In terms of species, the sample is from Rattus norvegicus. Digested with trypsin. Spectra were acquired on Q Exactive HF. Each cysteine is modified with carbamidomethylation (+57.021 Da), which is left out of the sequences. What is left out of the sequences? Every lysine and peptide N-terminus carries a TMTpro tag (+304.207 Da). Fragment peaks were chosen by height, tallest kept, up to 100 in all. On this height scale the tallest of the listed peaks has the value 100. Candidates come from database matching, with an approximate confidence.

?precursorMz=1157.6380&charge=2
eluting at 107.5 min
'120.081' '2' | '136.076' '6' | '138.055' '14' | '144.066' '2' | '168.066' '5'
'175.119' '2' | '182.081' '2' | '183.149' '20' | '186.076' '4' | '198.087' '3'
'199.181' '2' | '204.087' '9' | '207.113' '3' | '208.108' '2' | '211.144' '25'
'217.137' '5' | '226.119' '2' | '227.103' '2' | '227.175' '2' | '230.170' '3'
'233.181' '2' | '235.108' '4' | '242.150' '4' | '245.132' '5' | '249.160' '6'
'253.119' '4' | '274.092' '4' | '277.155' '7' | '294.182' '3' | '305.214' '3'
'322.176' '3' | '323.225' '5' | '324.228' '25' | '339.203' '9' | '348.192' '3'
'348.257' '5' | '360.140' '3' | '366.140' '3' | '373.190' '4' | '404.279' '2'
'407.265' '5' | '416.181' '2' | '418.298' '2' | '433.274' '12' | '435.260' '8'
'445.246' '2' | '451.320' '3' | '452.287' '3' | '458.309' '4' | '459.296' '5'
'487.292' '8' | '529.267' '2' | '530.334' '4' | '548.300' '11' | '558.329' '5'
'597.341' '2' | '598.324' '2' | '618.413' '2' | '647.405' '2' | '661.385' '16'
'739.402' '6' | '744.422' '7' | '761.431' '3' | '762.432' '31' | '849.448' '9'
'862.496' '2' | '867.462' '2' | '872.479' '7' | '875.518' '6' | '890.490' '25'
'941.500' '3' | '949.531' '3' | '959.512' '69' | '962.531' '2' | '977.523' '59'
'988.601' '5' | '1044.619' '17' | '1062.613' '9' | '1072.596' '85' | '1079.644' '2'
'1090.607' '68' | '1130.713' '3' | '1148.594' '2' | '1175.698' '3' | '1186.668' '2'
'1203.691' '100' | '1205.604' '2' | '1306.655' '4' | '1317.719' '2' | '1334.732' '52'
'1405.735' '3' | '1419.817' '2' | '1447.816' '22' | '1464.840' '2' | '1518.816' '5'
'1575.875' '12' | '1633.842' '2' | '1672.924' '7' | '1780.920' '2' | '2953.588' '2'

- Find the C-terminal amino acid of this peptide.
  Tyrosine, i.e. Y.

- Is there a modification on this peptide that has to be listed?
  No, there is none to report.

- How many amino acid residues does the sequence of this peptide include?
  It contains 17 residues.

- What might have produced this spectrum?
  1. QDLTQSLIMIQPILYAY (99%)

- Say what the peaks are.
  y1 = 182.081, y2 = 253.119, y3 = 416.181, y4 = 529.267, y6 = 739.402, y7 = 867.462, b1 = 433.274, b2 = 548.300, b3 = 661.385, b4 = 762.432, b5 = 890.490, b6 = 977.523, b7 = 1090.607, b8 = 1203.691, b9 = 1334.732, b10 = 1447.816, b11 = 1575.875, b12 = 1672.924, y2-H2O = 235.108, b4-H2O = 744.422, b5-H2O = 872.479, b6-H2O = 959.512, b7-H2O = 1072.596, b8-NH3 = 1186.668, a5 = 862.496, a6 = 949.531, a7 = 1062.613, a8 = 1175.698, a10 = 1419.817, internal PI-CO = 183.149, internal LI-CO = 199.181, internal PI = 211.144, internal IM-CO = 217.137, internal QP = 226.119, internal LI = 227.175, internal IQ = 242.150, internal IM = 245.132, internal LY-CO = 249.160, internal LY = 277.155, internal PIL = 324.228, internal IQP = 339.203, internal LYA = 348.192, internal MIQ = 373.190, internal SLIM = 445.246, internal IQPI = 452.287, internal PILY = 487.292, internal PILYA = 558.329, immonium Y = 136.076, intact tag = 305.214

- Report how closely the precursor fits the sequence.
  Theory gives m/z 1157.6380; the error is then 0.0 ppm.